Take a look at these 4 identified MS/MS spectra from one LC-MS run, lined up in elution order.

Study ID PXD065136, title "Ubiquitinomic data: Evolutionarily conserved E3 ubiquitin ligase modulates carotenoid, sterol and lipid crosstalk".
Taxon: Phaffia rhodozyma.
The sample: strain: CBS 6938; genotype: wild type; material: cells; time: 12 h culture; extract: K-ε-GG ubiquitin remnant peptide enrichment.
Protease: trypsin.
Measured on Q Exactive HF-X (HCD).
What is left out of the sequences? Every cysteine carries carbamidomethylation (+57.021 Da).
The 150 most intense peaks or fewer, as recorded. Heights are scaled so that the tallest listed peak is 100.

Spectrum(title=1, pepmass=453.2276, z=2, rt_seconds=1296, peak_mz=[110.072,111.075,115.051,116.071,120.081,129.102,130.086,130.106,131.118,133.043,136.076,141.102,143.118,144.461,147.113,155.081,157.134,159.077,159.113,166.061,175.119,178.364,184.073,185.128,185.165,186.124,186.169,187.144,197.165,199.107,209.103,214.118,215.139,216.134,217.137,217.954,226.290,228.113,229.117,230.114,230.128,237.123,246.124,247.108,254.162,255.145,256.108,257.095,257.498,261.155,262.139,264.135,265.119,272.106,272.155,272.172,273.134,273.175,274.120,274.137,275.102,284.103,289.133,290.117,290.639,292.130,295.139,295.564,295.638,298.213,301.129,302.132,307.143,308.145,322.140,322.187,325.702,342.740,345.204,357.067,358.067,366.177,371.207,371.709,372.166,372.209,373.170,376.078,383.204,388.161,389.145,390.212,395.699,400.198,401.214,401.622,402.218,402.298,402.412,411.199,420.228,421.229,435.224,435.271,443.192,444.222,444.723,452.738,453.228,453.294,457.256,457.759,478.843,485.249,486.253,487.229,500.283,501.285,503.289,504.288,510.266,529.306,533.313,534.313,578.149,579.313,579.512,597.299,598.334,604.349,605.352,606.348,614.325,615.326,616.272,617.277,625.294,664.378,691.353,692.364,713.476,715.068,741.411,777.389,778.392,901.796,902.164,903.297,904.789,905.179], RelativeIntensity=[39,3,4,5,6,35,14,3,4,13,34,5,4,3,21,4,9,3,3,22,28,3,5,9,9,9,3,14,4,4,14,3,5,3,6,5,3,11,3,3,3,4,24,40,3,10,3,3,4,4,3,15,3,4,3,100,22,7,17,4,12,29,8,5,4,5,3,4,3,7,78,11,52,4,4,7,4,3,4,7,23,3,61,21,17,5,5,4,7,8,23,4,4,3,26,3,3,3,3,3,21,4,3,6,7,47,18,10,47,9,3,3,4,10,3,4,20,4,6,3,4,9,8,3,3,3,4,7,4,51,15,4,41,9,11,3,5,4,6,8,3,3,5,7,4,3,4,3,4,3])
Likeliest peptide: QYNVEPR
P(correct): 0.99
Identified fragments: 175.119 y1+, 272.172 y2+, 401.214 y3+, 500.283 y4+, 614.325 y5+, 777.389 y6+, 292.130 b2+, 254.162 y2-H2O+, 255.145 y2-NH3+, 383.204 y3-H2O+, 597.299 y5-NH3+, 274.120 b2-H2O+, 275.102 b2-NH3+, 388.161 b3-H2O+, 389.145 b3-NH3+, 487.229 b4-H2O+, 616.272 b5-H2O+, 264.135 a2+, 444.222 parent-H2O++, 453.228 parent++, 136.076 immonium Y, 273.175 y2+ isotope, 402.218 y3+ isotope, 444.723 parent-H2O++ isotope, 501.285 y4+ isotope, 615.326 y5+ isotope, 617.277 b5-H2O+ isotope, 778.392 y6+ isotope

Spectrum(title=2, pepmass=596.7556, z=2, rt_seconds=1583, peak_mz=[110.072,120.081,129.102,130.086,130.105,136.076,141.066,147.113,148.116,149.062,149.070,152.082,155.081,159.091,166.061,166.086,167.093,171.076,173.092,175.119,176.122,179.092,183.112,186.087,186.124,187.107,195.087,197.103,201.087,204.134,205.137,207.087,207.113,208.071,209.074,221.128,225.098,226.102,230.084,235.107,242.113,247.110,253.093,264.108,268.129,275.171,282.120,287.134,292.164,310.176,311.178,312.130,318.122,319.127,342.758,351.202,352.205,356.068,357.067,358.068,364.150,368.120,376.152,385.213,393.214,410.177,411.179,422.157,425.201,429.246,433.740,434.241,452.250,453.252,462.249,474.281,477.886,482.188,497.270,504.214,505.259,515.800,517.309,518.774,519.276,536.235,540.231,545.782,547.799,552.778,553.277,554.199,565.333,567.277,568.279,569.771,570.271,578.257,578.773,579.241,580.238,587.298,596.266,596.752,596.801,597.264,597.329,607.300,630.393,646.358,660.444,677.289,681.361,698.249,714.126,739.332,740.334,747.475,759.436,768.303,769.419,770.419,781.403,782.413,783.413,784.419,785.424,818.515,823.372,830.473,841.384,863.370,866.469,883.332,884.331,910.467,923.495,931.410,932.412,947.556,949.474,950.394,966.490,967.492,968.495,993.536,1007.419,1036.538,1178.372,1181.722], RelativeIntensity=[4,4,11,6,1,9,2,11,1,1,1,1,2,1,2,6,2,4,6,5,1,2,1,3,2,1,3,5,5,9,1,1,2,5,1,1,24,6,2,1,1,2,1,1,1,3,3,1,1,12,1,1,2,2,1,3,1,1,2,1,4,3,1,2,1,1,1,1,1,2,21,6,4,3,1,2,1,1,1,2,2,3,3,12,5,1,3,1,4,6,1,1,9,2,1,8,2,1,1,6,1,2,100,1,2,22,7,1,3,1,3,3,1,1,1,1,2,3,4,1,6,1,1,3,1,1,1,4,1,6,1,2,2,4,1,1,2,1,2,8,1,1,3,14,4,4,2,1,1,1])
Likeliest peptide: GGAGSWHDDYK
P(correct): 0.99
Identified fragments: 147.113 y1+, 310.176 y2+, 425.201 y3+, 540.231 y4+, 677.289 y5+, 863.370 y6+, 950.394 y7+, 1007.419 y8+, 504.214 y8++, 186.087 b3+, 768.303 b8+, 883.332 b9+, 129.102 y1-H2O+, 130.086 y1-NH3+, 292.164 y2-H2O+, 225.098 b4-H2O+, 312.130 b5-H2O+, 596.752 parent++, 368.120 int(HDD), 411.179 int(SWH), 554.199 int(WHDD), 110.072 immonium H, 136.076 immonium Y, 159.091 immonium W, 130.105 y1-H2O+ isotope, 148.116 y1+ isotope, 226.102 b4-H2O+ isotope, 311.178 y2+ isotope, 884.331 b9+ isotope

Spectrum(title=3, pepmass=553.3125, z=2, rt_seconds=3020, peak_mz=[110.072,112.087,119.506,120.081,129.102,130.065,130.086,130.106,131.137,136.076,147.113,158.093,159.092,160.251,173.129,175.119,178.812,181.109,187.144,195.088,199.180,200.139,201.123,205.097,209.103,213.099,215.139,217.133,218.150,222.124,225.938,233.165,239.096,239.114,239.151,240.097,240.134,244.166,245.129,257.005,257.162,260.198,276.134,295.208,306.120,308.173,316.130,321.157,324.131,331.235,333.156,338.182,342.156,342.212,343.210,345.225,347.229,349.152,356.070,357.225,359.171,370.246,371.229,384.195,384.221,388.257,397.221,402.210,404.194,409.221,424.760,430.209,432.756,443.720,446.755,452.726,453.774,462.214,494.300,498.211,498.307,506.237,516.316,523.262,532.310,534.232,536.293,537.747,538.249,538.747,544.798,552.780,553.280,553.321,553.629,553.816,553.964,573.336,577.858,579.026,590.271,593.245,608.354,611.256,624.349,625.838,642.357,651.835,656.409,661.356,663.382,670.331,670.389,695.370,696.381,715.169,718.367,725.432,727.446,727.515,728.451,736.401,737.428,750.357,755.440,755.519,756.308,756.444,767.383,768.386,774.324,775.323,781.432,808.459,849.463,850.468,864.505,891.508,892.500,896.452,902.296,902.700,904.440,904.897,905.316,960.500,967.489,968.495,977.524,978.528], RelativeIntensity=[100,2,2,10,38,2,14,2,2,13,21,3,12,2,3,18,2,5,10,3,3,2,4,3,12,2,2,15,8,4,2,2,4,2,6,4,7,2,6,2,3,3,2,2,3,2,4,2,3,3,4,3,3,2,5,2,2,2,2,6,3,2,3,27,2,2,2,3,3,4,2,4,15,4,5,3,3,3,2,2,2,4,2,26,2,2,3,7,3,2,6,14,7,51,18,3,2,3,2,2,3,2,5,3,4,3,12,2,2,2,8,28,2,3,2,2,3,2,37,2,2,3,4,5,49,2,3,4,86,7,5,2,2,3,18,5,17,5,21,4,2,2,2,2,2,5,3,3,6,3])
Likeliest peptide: KQWFQQIK
P(correct): 0.90
Identified fragments: 147.113 y1+, 260.198 y2+, 388.257 y3+, 516.316 y4+, 663.382 y5+, 849.463 y6+, 977.524 y7+, 257.162 b2+, 718.367 b5+, 129.102 y1-H2O+, 130.086 y1-NH3+, 370.246 y3-H2O+, 371.229 y3-NH3+, 498.307 y4-H2O+, 960.500 y7-NH3+, 239.151 b2-H2O+, 240.134 b2-NH3+, 544.798 parent-NH3++, 120.081 immonium F, 159.092 immonium W, 130.106 y1-H2O+ isotope, 850.468 y6+ isotope, 978.528 y7+ isotope

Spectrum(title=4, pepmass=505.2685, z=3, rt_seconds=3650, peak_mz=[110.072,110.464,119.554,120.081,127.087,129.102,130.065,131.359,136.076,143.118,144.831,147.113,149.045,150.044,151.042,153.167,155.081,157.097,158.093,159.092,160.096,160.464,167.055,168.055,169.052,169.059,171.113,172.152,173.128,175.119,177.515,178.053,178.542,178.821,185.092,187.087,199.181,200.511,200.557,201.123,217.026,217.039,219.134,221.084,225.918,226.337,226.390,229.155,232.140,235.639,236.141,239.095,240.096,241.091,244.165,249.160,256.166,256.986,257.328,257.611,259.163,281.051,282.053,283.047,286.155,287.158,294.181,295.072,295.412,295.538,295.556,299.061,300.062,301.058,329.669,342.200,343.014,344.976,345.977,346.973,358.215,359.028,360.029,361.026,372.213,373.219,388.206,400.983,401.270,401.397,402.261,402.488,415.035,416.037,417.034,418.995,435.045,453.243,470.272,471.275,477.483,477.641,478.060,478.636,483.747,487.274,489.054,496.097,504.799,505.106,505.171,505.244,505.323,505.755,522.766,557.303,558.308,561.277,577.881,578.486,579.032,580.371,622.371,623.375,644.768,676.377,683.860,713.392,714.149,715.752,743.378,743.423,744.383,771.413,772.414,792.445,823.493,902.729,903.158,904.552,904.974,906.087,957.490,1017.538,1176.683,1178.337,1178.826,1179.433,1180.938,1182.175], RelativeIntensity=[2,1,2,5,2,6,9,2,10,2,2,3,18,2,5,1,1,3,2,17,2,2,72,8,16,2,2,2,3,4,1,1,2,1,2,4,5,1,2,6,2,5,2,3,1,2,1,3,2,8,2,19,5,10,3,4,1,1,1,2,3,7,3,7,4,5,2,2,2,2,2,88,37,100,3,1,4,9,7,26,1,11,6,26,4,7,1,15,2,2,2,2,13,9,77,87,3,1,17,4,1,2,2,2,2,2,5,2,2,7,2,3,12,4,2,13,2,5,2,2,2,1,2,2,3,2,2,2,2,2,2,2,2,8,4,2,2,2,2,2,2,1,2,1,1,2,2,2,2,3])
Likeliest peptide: YSRPGPLWSPPTR
P(correct): 0.90
Identified fragments: 175.119 y1+, 373.219 y3+, 470.272 y4+, 235.639 y4++, 557.303 y5+, 743.378 y6+, 561.277 b5+, 329.669 b6++, 771.413 b7+, 957.490 b8+, 522.766 b9++, 158.093 y1-NH3+, 453.243 y4-NH3+, 743.423 a7+, 136.076 immonium Y, 159.092 immonium W, 160.096 immonium W isotope, 236.141 y4++ isotope, 471.275 y4+ isotope, 558.308 y5+ isotope, 772.414 b7+ isotope